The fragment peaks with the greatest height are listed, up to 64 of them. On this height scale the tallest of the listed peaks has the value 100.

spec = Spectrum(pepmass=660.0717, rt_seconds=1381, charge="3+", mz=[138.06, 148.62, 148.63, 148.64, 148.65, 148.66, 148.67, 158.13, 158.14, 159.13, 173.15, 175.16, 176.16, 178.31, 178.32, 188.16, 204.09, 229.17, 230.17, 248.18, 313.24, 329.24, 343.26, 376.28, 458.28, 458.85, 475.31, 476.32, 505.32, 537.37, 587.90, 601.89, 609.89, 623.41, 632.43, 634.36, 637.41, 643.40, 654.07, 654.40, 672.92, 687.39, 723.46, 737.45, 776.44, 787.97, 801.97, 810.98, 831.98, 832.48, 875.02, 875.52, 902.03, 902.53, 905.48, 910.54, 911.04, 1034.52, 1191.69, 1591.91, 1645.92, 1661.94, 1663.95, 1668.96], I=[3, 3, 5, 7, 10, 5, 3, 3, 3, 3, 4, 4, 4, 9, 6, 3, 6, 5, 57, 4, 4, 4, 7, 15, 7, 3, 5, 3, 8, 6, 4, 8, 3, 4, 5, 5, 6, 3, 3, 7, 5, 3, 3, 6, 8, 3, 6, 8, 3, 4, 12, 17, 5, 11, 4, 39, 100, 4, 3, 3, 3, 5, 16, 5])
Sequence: (tmt)-K(tmt)K(tmt)EEAAEEK(tmt)
Reliability: almost certain
Other possibilities: none in contention
Modifications: a TMT 6/10/11-plex tag on the N-terminus, a TMT 6/10/11-plex tag on K1, a TMT 6/10/11-plex tag on K2 and a TMT 6/10/11-plex tag on K9 | Formula: C76[13C]16H156N16[15N]4O26 | Error: +0.8 ppm | Cleavages seen: 7 of 8 | Residues the ladder does not order: K1-K2
Annotated peaks:
376.28 → y_1
505.32 → y_2
634.36 → y_3
776.44 → y_5
905.48 → y_6
1034.52 → y_7
537.37 → b_3++
601.89 → b_4++
637.41 → b_5++
672.92 → b_6++
737.45 → b_7++
801.97 → b_8++
687.39 → y_4-H2O
654.07 → precursor-H2O+++
654.40 → precursor-NH3+++
230.17 → intact tag

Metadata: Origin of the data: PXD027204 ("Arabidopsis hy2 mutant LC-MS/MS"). The sample comes from Arabidopsis thaliana. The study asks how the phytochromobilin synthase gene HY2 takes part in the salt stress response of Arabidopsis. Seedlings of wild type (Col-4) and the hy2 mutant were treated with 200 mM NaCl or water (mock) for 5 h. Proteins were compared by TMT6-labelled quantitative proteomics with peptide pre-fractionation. Sample details: strain: Col-4; material: seedlings; genotype: wild type; medium: half-strength Murashige and Skoog, 1% sucrose, agar; fraction: 5. The peptides result from digestion with trypsin. Tandem mass spectra were obtained on Orbitrap Fusion Lumos by means of HCD fragmentation.